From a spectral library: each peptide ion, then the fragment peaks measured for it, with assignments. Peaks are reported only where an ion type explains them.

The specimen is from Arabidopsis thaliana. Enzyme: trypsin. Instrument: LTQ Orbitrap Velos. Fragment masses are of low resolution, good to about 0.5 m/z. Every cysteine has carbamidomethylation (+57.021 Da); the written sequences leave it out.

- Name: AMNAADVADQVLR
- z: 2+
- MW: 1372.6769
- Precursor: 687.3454
(288.31 : 121) (y2),(317.06 : 95) (b3),(360.28 : 60) (a4),(388.21 : 149) (b4),(459.33 : 186) (b5),(574.32 : 156) (b6),(586.39 : 200) (y11^2),(630.44 : 681) (y5),(656.29 : 293) (b7-17),(701.44 : 999) (y6)
(702.49 : 341) (y6 isotope),(727.45 : 204) (b8-17),(800.57 : 389) (y7),(915.57 : 847) (y8),(916.52 : 334) (y8 isotope),(986.59 : 466) (y9),(987.64 : 178) (y9 isotope),(1057.68 : 170) (y10),(1058.78 : 83) (y10 isotope),(1086.63 : 123) (b11)
(1087.54 : 75) (b11 isotope),(1199.73 : 129) (b12),(1200.70 : 121) (b12 isotope)
Certainty: 99%